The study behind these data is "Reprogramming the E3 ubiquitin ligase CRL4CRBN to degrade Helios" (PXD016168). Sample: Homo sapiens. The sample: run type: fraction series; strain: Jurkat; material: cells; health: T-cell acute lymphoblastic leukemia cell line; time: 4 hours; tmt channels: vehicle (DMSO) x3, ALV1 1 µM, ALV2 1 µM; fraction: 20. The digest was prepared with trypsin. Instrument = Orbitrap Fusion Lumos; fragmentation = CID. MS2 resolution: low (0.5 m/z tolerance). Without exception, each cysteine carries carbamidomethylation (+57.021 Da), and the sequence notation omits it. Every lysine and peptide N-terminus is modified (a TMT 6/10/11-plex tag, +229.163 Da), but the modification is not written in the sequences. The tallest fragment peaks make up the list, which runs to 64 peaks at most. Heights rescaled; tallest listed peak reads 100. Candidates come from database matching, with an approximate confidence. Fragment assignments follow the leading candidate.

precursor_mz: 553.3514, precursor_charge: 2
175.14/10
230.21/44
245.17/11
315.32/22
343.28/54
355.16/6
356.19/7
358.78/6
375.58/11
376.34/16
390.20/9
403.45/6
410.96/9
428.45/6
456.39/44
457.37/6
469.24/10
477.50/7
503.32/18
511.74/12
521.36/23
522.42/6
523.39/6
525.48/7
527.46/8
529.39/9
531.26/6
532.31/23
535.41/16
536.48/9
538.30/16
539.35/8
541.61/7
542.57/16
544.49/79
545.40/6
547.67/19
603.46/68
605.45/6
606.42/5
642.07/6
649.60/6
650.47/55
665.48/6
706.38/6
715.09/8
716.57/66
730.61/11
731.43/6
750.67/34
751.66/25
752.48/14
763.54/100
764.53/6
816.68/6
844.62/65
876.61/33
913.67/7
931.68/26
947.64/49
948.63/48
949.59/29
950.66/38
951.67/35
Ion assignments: y1 +R at 175.14, y3 +QS at 390.20, y4 +L at 503.32, y5 +F at 650.47, y6 +L at 763.54, b1 +L at 343.28, b2 +L at 456.39, b3 +F at 603.46, b4 +L at 716.57, b5 +Q at 844.62, b6 +S at 931.68, y2-NH3 at 245.17, b6-H2O at 913.67, a1 at 315.32, a2 at 428.45, a5 at 816.68, precursor-H2O++ at 544.49, b2 iso1 at 457.37, y6 iso1 at 764.53
Call: LLFLQSR [very high]
Formula: C49[13C]4H89N12[15N]O12
Calculated mass: 1104.6858 Da
Precursor error: +2.2 ppm
Intensity explained: 49%
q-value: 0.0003
Protein's organism: Homo sapiens
Order not fixed by the main ion series: none